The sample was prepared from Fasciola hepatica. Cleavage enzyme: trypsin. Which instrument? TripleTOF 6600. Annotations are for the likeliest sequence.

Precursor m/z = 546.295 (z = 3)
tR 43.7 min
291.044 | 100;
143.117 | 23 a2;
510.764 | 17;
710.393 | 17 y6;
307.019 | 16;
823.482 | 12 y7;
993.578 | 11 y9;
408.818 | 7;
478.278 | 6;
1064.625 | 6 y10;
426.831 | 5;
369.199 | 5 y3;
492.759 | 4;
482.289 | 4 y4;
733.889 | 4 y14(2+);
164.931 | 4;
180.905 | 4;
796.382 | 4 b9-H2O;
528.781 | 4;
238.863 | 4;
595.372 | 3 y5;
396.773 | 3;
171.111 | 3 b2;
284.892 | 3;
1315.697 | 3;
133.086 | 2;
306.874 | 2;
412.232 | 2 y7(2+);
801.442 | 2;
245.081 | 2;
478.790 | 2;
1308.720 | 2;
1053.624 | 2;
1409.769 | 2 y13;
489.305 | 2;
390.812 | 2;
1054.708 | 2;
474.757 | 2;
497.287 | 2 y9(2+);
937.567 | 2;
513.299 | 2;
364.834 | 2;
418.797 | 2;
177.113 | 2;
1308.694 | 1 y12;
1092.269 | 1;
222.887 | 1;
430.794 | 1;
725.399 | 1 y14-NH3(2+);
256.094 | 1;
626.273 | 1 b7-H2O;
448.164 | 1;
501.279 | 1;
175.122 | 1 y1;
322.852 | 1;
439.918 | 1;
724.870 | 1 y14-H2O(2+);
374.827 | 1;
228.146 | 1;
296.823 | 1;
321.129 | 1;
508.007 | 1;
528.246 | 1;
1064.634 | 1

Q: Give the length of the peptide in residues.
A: Length: 16 residues.

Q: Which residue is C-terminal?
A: Arginine [R].

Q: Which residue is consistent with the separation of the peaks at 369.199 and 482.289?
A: The interval measures 113.090 and matches leucine or isoleucine (L/I), residue mass 113.084.

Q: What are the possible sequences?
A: GLGTDEAGLIDILGHR
How sure: 99%
Competing matches: -

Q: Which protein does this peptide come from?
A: Annexin (D915_000997, A0A4E0S3V8), residues 43 to 58.